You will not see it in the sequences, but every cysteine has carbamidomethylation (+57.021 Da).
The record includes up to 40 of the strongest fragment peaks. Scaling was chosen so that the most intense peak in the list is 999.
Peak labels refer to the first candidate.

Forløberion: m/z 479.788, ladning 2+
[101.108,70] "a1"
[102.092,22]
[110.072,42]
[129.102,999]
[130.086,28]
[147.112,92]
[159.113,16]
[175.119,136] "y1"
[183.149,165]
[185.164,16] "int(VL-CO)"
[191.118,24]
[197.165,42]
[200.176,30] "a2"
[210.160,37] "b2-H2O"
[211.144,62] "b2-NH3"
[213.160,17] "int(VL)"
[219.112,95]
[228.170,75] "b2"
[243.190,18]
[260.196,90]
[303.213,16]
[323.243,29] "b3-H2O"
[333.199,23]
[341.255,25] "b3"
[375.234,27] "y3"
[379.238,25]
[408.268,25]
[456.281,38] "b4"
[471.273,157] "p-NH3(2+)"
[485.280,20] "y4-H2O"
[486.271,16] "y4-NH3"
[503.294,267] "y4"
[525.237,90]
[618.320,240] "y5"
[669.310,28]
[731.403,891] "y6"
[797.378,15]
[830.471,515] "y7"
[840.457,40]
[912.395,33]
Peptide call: KVLDQTVR
Reliability: confident, 99%
Also possible: nothing close
Modified residues: none
Calculated mass: 957.5607 Da
Intensity explained: 58%
Backbone bonds with an ion: 6 of 7
Organism: Marchantia polymorpha
Measured neutral mass: 957.561 Da
Stretches of unproven order: T6-V7

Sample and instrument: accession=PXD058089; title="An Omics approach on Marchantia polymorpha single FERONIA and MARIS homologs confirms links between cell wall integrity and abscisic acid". This sample is of Marchantia polymorpha origin. Recorded for this sample: run type: fraction series; material: thallus with rhizoids; pooled conditions: Tak-1, Tak-2, Mpfer-1, Mpmri-1; extract: strong cation exchange fractionation; fraction: SCX fraction 8. The digest was prepared with trypsin. How were the spectra acquired? On Q Exactive Plus, using HCD.